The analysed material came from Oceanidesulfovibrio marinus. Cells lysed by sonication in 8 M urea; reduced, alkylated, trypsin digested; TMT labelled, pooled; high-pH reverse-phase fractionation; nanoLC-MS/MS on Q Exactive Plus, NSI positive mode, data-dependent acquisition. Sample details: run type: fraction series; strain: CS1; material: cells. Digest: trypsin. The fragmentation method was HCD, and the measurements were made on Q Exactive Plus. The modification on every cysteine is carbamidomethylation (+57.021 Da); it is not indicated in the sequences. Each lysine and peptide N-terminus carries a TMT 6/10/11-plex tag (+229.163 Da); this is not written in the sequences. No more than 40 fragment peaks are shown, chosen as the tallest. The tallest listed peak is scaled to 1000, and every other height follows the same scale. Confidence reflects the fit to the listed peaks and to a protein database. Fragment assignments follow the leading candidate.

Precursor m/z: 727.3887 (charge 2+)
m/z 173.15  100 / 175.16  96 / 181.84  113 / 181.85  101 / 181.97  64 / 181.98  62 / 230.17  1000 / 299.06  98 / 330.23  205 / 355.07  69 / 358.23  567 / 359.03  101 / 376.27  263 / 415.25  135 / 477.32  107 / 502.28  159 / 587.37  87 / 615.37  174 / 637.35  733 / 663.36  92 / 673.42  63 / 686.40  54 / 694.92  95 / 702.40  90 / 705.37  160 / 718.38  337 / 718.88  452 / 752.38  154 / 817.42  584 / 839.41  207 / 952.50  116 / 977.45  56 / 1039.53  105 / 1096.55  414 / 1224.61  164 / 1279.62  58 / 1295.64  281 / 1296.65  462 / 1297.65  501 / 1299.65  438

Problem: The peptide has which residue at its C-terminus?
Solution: K, that is, lysine.

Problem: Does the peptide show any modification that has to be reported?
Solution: No, none.

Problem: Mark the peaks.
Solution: 230.17: whole tag, 330.23: a1, 358.23: b1, 376.27: y1, 415.25: b2, 477.32: y2, 502.28: b3, 587.37: a4, 615.37: b4, 637.35: y3, 702.40: b5, 718.38: precursor-H2O^2+, 718.88: precursor-NH3^2+, 752.38: y4, 817.42: b6, 839.41: y5, 952.50: y6, 977.45: b7, 1039.53: y7, 1096.55: y8

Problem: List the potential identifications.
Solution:
1. QGSLSDCTK, confident

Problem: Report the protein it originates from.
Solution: Nitroreductase family protein (E8L03_16535, A0ABX6NIN8), residues 63 to 71; the same sequence is also encoded elsewhere (other genes: 1).

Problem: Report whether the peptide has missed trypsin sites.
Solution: None were missed.

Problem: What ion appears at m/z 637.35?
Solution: m/z 637.35 is identified as y3, representing the last 3 residues (CTK), charge 1+.

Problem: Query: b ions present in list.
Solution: b1, b2, b3, b4, b5, b6 and b7.